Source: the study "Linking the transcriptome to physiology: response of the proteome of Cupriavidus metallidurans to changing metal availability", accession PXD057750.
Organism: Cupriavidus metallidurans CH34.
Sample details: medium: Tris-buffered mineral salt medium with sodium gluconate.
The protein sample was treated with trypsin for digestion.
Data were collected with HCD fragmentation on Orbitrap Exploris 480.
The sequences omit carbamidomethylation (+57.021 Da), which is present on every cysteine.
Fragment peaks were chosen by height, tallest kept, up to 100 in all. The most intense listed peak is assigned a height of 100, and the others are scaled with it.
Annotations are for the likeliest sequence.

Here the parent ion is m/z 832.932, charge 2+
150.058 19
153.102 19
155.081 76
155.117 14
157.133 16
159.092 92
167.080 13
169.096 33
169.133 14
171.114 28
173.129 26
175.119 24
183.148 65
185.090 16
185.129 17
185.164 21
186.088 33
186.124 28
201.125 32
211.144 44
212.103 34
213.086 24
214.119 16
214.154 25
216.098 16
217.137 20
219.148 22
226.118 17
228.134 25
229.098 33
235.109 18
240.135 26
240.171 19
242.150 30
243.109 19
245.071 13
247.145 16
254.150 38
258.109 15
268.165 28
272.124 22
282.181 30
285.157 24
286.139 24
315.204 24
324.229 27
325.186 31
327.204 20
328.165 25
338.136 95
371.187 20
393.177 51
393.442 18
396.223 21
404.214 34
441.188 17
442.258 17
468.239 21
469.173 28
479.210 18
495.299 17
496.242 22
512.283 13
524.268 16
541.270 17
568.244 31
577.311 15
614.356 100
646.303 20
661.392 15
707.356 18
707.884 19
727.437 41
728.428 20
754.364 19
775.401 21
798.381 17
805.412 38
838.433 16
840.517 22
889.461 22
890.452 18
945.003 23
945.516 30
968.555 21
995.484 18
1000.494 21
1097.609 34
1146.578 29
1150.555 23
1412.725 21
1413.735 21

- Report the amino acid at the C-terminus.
  The residue is lysine (K).

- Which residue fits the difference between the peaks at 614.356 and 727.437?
  The gap comes to 113.081. The residue that fits is leucine or isoleucine (L/I), residue mass 113.084.

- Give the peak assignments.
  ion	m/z
y_4	404.214
y_6	614.356
y_7	727.437
y_8	840.517
y_10	1097.609
b_3	338.136
b_4	469.173
b_5	568.244
a_2	213.086

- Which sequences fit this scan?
  (pyro)-QEPMVEQLLPLAADK 99%

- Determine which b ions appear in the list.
  b3, b4 and b5.

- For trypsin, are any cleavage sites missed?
  None were missed.

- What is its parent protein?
  ATP synthase gamma chain (atpG, Q1LHK9), residues 181 to 195.

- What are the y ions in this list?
  y4, y6, y7, y8 and y10.